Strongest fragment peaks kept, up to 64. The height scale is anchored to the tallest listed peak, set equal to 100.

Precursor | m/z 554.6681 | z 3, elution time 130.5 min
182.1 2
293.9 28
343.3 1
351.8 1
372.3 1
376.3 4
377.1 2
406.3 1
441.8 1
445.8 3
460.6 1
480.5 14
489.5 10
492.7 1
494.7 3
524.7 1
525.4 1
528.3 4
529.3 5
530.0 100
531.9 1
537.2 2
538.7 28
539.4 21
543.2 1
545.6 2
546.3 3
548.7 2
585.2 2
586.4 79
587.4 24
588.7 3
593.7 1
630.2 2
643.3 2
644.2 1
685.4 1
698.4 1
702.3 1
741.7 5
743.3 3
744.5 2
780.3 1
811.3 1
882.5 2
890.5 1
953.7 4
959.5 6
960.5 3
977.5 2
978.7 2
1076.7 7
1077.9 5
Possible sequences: {"[TMT6plex]-EGDVLFSVPLK[TMT6plex]": "99%"}
Modifications: a TMT 6/10/11-plex tag on the N-terminus and a TMT 6/10/11-plex tag on K11
Elemental formula: C72[13C]8H130N14[15N]2O21
Precursor error: +1.2 ppm
Intensity explained: 72%
Bond coverage: 5 of 10
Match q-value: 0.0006
Fragment ions:
| m/z | ion |
|---|---|
| 293.9 | y3++ |
| 376.3 | y1 |
| 377.1 | y1 iso1 |
| 445.8 | b6++ |
| 480.5 | b7-H2O++ |
| 489.5 | y2 or b7++ |
| 530.0 | b8-H2O++ |
| 538.7 | b8++ |
| 548.7 | precursor-H2O+++ |
| 586.4 | y3 |
| 743.3 | b5 |
| 744.5 | b5 iso1 |
| 959.5 | b7-H2O |
| 960.5 | b7-H2O iso1 |
| 977.5 | b7 |
| 978.7 | b7 iso1 |
| 1076.7 | b8 |

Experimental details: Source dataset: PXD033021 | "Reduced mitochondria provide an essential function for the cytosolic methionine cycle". Sample organism: Paratrimastix pyriformis. Digestion protease: trypsin. The peptide ions were fragmented by CID; the mass spectrometer was Orbitrap Fusion. MS2 resolution: low (0.5 m/z tolerance).